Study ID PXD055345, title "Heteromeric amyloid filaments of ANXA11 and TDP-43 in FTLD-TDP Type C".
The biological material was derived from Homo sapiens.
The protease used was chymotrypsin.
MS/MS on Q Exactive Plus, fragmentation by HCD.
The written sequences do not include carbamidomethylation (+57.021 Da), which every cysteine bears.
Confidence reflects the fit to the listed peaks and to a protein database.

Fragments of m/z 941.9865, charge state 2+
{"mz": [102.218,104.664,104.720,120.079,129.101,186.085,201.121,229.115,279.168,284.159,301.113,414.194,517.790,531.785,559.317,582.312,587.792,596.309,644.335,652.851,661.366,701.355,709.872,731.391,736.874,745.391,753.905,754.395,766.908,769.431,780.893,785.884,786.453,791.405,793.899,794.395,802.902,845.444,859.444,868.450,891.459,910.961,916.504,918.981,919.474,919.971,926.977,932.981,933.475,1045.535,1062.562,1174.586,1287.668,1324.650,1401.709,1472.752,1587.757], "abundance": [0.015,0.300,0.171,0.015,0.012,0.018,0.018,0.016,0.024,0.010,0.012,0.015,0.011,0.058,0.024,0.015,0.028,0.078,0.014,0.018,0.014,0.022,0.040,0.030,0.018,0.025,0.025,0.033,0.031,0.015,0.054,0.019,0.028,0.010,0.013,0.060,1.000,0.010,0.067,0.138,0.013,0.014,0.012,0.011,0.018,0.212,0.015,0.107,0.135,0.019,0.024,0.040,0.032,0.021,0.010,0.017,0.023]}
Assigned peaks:
y(2) 279.168
y(11) 1324.650
y(13)++ 791.405
y(15)++ 891.459
b(5) 559.317
b(7) 786.453
b(9) 1062.562
b(9)++ 531.785
b(10)++ 596.309
b(11)++ 652.851
b(12)++ 709.872
b(13)++ 745.391
b(14)++ 802.902
b(15)++ 859.444
b(3)-H2O 284.159
b(7)-NH3 769.431
b(8)-NH3 916.504
b(9)-NH3 1045.535
b(10)-NH3 1174.586
b(10)-NH3++ 587.792
b(11)-NH3 1287.668
b(11)-NH3++ 644.335
b(12)-NH3 1401.709
b(12)-NH3++ 701.355
b(13)-NH3 1472.752
b(13)-NH3++ 736.874
b(14)-NH3 1587.757
b(14)-H2O++ 793.899
b(14)-NH3++ 794.395
precursor-H2O++ 932.981
precursor-NH3++ 933.475
int NA 186.085
int SI 201.121
int DL 229.115
int NAD 301.113
int LNAD 414.194
Imm-F 120.079
Best hit: TSITRARFEELNADLF
Match confidence: secure, 99%
PTMs: none; Formula: C83H131N23O27; Monoisotopic mass: 1881.9585 Da; Error: -0.0 ppm; Bonds covered: 11 of 15; Observed mass: 1881.958 Da